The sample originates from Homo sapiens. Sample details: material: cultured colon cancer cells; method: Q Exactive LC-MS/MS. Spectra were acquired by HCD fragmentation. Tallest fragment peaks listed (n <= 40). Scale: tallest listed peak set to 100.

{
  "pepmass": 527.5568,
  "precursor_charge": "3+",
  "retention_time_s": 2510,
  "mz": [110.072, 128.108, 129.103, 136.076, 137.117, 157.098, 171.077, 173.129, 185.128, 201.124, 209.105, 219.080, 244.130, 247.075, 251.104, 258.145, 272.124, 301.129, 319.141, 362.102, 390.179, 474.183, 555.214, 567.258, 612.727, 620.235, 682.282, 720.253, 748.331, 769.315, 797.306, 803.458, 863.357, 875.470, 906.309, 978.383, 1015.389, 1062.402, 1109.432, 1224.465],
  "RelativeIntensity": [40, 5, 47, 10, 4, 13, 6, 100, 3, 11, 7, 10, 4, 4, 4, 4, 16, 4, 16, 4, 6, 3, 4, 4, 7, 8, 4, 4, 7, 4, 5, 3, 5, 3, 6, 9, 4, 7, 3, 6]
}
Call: SLGVDMDDKDDAHY
Confidence: very high
Other candidates: none
PTMs: none
Elemental formula: C65H97N17O27S
Mass error: +1.6 ppm
Share of listed intensity explained: 84%
Cleavages seen: 10 of 13
Species: Homo sapiens
Precursor neutral mass: 1579.649 Da
Fragment annotation: 319.141 [y2], 390.179 [y3], 620.235 [y5], 748.331 [y6], 863.357 [y7], 978.383 [y8], 1109.432 [y9], 555.214 [y9++], 1224.465 [y10], 612.727 [y10++], 201.124 [b2], 258.145 [b3], 301.129 [y2-H2O], 173.129 [a2], 129.103 [int(GV-CO)], 157.098 [int(GV)], 209.105 [int(AH)], 219.080 [int(DM-CO)], 244.130 [int(DK)], 247.075 [int(DM)], 272.124 [int(GVD)], 362.102 [int(DMD)], 474.183 [int(DDKD)], 110.072 [imm H], 136.076 [imm Y]